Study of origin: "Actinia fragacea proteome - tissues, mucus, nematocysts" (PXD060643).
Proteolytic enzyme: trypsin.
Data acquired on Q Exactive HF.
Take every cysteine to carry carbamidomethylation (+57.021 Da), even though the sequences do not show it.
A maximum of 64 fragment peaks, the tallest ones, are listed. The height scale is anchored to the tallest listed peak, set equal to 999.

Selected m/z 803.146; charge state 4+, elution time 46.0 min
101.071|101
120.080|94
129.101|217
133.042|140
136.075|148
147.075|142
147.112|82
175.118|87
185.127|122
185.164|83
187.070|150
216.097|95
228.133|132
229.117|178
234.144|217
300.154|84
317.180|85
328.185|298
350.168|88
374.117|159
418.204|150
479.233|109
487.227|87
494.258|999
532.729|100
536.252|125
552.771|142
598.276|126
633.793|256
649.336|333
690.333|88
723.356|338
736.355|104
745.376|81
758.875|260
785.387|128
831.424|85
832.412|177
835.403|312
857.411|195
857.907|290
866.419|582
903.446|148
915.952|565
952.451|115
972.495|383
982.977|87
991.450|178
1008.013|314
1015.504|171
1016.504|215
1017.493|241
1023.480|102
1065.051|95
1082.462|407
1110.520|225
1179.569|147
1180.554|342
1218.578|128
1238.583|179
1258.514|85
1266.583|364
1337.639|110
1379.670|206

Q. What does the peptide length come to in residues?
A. It has 30 residues.

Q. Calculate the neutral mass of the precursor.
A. In daltons, 3208.555, from (m/z − 1.00728) × 4.

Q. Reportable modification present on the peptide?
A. No, nothing to report.

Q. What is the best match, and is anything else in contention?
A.
  HNVQGLGESCIALVQSAGAVQNRPNDPYSK 99%

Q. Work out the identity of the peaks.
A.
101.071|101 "imm Q"
120.080|94 "none"
129.101|217 "y1-H2O"
133.042|140 "imm C(cam)"
136.075|148 "imm Y"
147.075|142 "none"
147.112|82 "y1"
175.118|87 "none"
185.127|122 "internal IA"
185.164|83 "none"
187.070|150 "internal GE"
216.097|95 "internal QS"
228.133|132 "internal VQ"
229.117|178 "none"
234.144|217 "y2"
300.154|84 "internal LGE"
317.180|85 "none"
328.185|298 "none"
350.168|88 "none"
374.117|159 "none"
418.204|150 "b8++"
479.233|109 "b4"
487.227|87 "none"
494.258|999 "y4"
532.729|100 "b10-H2O++"
536.252|125 "b5"
552.771|142 "none"
598.276|126 "b11++"
633.793|256 "b12++"
649.336|333 "b6"
690.333|88 "b13++"
723.356|338 "y13++"
736.355|104 "none"
745.376|81 "none"
758.875|260 "y14++"
785.387|128 "none"
831.424|85 "none"
832.412|177 "none"
835.403|312 "b8"
857.411|195 "y16-H2O++"
857.907|290 "y16-NH3++"
866.419|582 "y16++"
903.446|148 "none"
915.952|565 "y17++"
952.451|115 "none"
972.495|383 "y18++"
982.977|87 "none"
991.450|178 "none"
1008.013|314 "y19++"
1015.504|171 "none"
1016.504|215 "none"
1017.493|241 "none"
1023.480|102 "none"
1065.051|95 "none"
1082.462|407 "b10"
1110.520|225 "none"
1179.569|147 "y22-NH3++"
1180.554|342 "none"
1218.578|128 "y10"
1238.583|179 "a12"
1258.514|85 "none"
1266.583|364 "b12"
1337.639|110 "none"
1379.670|206 "b13"

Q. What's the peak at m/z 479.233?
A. The peak at m/z 479.233 is assigned to b4, which represents the first 4 residues (HNVQ), charge 1+.